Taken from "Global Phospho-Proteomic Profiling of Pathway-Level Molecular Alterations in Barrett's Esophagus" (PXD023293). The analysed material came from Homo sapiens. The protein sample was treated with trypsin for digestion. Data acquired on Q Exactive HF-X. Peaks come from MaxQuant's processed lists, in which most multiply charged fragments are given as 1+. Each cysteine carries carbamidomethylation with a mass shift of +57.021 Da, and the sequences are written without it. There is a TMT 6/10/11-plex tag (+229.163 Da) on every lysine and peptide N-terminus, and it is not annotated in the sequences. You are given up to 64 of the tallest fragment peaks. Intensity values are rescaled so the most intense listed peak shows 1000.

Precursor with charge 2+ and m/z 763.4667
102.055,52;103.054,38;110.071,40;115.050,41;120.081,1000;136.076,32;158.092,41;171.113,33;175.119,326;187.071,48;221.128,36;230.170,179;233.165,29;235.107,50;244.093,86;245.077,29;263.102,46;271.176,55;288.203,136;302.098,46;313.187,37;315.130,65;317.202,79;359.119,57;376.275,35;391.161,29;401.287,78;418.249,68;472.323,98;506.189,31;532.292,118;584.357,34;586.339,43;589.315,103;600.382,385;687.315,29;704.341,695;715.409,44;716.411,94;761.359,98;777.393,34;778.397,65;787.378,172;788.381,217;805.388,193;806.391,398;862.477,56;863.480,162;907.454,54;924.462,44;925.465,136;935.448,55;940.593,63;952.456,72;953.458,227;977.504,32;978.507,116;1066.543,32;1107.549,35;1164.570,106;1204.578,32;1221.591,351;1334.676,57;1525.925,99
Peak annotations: 175.119 -> y1, 288.203 -> y2, 401.287 -> y3, 715.409 -> y6, 158.092 -> y1-NH3, 271.176 -> y2-NH3, 1525.925 -> parent, 102.055 -> Imm-E, 110.071 -> Imm-H, 230.170 -> whole tag
First choice: HSKQEGLIR 0.30; AGLN[+0.9840]GLQLAVLAR 0.10; anything else 0.60
Measured neutral mass: 1524.919 Da